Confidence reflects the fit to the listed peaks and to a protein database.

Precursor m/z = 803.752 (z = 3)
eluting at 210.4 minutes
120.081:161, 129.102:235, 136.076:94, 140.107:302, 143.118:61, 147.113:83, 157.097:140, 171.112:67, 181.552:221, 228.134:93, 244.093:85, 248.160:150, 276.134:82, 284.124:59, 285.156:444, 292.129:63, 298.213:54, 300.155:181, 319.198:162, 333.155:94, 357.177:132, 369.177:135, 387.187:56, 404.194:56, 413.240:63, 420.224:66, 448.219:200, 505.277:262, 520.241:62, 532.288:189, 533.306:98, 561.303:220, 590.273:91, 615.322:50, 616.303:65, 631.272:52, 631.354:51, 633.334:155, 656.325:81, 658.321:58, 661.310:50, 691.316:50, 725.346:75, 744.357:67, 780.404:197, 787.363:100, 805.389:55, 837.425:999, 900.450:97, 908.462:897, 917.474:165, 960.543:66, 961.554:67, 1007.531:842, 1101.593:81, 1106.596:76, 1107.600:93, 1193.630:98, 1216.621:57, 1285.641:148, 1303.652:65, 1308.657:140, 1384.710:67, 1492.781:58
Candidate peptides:
1. GVQYLNEIK(+56.03)DSVVAGFQWATK (90%)
Elemental formula: C111H169N27O33
Calculated mass: 2408.2376 Da
Explained intensity: 85%
Bonds covered: 17 of 20
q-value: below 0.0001
Protein match: Elongation factor 2 (EEF2, P13639)
Measured neutral mass: 2408.234 Da
Order taken from the database: G1-V2, N6-I8
Matched peaks: y1 147.11, y2 248.16, y3 319.20, y4 505.28, y5 633.33, y6 780.40, y7 837.43, y8 908.46, y9 1007.53, y10 1106.60, y11 1193.63, y12 1308.66, y13 1492.78, b2 157.10, b3 285.16, b4 448.22, b5 561.30, b8 917.47, b9 1101.59, b10 1216.62, b11 1303.65, y5-H2O 615.32, y5-NH3 616.30, b6-NH3 658.32, b7-NH3 787.36, b8-NH3 900.45, b11-H2O 1285.64, b12-H2O 1384.71, a2 129.10, a4 420.22, a5 533.31, int VA-CO 143.12, int VA 171.11, int VQ 228.13, int NE 244.09, int FQ 276.13, int QY 292.13, int IK(+56.03) 298.21, int K(+56.03)D 300.16, int GFQ 333.16, int LNE 357.18, int K(+56.03)DS-H2O 369.18, int K(+56.03)DS 387.19, int AGFQ 404.19, int IK(+56.03)D 413.24, int YLNE 520.24, imm(F) 120.08, imm(Y) 136.08, y10 13C 1107.60

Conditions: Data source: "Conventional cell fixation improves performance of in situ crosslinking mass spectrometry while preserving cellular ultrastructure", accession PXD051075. Species in the dataset: Escherichia coli and Homo sapiens. The proteins were cleaved with trypsin. The instrument was Orbitrap Eclipse, and the fragmentation method was HCD.